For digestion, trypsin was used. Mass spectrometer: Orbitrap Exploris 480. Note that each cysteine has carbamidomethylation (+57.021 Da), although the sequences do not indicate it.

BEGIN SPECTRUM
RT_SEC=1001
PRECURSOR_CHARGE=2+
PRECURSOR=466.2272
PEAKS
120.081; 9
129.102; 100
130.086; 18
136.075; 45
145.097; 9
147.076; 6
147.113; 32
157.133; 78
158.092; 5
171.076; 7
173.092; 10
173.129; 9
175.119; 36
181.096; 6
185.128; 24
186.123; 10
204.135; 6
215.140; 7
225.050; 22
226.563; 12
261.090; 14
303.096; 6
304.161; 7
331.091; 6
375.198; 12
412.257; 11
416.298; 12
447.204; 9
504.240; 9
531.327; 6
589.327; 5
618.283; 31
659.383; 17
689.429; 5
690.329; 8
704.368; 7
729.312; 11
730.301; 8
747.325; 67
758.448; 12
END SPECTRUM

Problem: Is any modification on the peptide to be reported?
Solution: No, there is none to report.

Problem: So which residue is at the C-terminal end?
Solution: R = arginine.

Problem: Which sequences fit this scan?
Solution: ALENEAER
Estimated confidence: 99%
Competing matches: none close

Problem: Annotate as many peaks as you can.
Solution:
a2: 157.133
y1-NH3: 158.092
y1: 175.119
b2: 185.128
y2: 304.161
y3: 375.198
y4: 504.240
y5: 618.283
y6-H2O: 729.312
y6-NH3: 730.301
y6: 747.325
Likely interfering peptide: ATVQDLRK (2+), giving y1 147.113, b2 173.092, y3 416.298, y4 531.327, y5 659.383, y6 758.448